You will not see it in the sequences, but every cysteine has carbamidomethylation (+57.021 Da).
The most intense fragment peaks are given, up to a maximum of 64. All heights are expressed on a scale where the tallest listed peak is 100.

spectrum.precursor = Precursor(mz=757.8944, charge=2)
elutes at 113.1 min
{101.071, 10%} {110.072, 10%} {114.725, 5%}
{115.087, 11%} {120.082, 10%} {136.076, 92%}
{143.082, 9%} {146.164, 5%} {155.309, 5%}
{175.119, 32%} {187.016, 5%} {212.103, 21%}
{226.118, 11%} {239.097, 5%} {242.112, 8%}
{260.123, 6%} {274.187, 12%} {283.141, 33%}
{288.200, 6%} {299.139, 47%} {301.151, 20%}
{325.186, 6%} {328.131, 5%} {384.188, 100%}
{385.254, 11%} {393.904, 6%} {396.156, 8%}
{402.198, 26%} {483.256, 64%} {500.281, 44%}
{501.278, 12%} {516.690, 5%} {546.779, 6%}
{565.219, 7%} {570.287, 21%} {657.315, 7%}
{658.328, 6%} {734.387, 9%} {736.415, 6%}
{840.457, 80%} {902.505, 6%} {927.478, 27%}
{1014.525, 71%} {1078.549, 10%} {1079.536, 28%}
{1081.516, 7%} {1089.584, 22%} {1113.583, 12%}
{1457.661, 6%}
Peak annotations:
- y1, 175.119
- y2, 274.187
- y4, 500.281
- y8, 840.457
- y9, 927.478
- y10, 1014.525
- y11, 1113.583
- b1, 143.082
- b3, 301.151
- b4, 402.198
- b2-H2O, 212.103
- b3-H2O, 283.141
- b4-H2O, 384.188
- b5-H2O, 483.256
- b6-H2O, 570.287
- b7-H2O, 657.315
- a1, 115.087
- int(SPG), 242.112
- int(SAT), 260.123
Best candidate: (carb)-VSATVSSPGSVPEVR
Certainty: 0.90
Other candidates: none
Modifications: carbamylation on the N-terminus
Formula: C63H107N19O24
Precursor error: +0.4 ppm
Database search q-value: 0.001
Residues the ladder does not order: S2-A3, P8-V11, P12-E13

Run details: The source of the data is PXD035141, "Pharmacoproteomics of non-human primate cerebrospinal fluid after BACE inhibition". Organism of origin: Macaca mulatta. Experimental condition: material: cerebrospinal fluid. Peptides were generated by digestion with trypsin. Mass spectrometer Q Exactive, fragmentation HCD.